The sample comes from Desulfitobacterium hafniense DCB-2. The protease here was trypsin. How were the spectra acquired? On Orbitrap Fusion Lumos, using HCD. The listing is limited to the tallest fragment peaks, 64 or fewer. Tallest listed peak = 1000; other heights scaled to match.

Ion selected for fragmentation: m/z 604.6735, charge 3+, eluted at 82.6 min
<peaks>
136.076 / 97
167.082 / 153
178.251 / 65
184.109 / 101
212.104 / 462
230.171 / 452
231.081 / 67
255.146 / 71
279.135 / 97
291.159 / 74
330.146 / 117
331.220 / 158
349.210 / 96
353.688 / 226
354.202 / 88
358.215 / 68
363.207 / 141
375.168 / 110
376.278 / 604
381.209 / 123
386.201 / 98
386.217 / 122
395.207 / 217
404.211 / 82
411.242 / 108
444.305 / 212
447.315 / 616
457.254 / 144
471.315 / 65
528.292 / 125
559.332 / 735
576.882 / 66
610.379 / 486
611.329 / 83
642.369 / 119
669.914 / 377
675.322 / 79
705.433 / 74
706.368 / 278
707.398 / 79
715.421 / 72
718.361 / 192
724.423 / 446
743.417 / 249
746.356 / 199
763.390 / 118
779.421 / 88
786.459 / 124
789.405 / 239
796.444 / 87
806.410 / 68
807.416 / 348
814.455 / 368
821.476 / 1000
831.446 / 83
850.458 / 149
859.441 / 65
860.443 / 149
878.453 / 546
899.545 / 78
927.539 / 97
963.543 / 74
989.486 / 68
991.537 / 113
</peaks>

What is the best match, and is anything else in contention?
[+229.1629]-TIDM[+15.9949]TAIPNYAK[+229.1629]
Confidence in the match: almost certain
Also possible: n/a

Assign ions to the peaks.
376.278 [y1]; 447.315 [y2]; 610.379 [y3]; 724.423 [y4]; 821.476 [y5]; 411.242 [y5++]; 331.220 [b1]; 444.305 [b2]; 559.332 [b3]; 706.368 [b4]; 807.416 [b5]; 878.453 [b6]; 991.537 [b7]; 707.398 [y4-NH3]; 354.202 [y4-NH3++]; 642.369 [b4-CH4SO]; 743.417 [b5-CH4SO]; 789.405 [b5-H2O]; 814.455 [b6-CH4SO]; 860.443 [b6-H2O]; 927.539 [b7-CH4SO]; 779.421 [a5]; 850.458 [a6]; 963.543 [a7]; 184.109 [internal PN-CO]; 212.104 [internal PN]; 375.168 [internal PNY]; 136.076 [immonium Y]; 230.171 [cleaved tag]

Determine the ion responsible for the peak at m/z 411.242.
Assignment for m/z 411.242: y5++, i.e. the last 5 residues (PNYAK), charge 2+.

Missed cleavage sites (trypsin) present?
Zero.

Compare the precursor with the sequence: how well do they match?
Calculated m/z 604.6708 implies an error of +4.5 ppm.